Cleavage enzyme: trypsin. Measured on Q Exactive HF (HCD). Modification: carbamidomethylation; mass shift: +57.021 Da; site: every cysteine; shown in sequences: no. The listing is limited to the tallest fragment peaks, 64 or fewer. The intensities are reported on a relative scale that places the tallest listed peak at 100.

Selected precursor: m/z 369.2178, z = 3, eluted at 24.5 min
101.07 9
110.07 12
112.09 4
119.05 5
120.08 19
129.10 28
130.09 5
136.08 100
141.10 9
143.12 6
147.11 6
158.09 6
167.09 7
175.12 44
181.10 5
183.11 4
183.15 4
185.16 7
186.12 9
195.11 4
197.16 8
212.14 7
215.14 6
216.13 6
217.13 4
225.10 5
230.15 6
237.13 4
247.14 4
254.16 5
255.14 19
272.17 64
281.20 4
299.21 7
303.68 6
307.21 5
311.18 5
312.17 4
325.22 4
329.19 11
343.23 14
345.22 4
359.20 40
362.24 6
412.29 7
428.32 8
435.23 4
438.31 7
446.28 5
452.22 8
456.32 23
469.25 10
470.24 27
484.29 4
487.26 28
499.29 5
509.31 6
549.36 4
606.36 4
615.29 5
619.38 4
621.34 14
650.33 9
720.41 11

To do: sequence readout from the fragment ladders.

The precursor ion at m/z 369.2178 carries charge 3+, so its neutral mass is 1104.632 Da.

y series, read from the C-terminus, beginning at water plus a proton (19.018):
y1 175.12: +156.10 = R
y2 272.17: +97.05 = P
y3 359.20: +87.03 = S
y4 487.26: +128.06 = Q
y5 650.33: +163.07 = Y
Remaining mass between the last y ion and MH+: 455.31 = an unassigned stretch

We read the b series from the N-terminus, starting from a proton (1.007):
b2 230.15: +229.14 = possibly K + T (order not shown)
b3 343.23: +113.08 = L/I
b4 456.32: +113.09 = L/I
b5 619.38: +163.06 = Y

Together the steps give [229.14]LLYQSPR, with each open stretch written as its mass. Each L may be isoleucine.

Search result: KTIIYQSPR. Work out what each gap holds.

229.14: KT, 229.143 by calculation
The peptide's calculated mass is 1104.629 Da.

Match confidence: confident, 99%
Assigned peaks:
  101.07 Q immonium
  112.09 R-17 immonium
  136.08 Y immonium
  158.09 y1-17
  175.12 y1
  212.14 b2-18
  215.14 internal-TI
  230.15 b2
  254.16 y2-18
  255.14 y2-17
  272.17 y2
  325.22 b3-18
  343.23 b3
  359.20 y3
  428.32 a4
  438.31 b4-18
  456.32 b4
  469.25 y4-18
  470.24 y4-17
  487.26 y4
  619.38 b5
  650.33 y5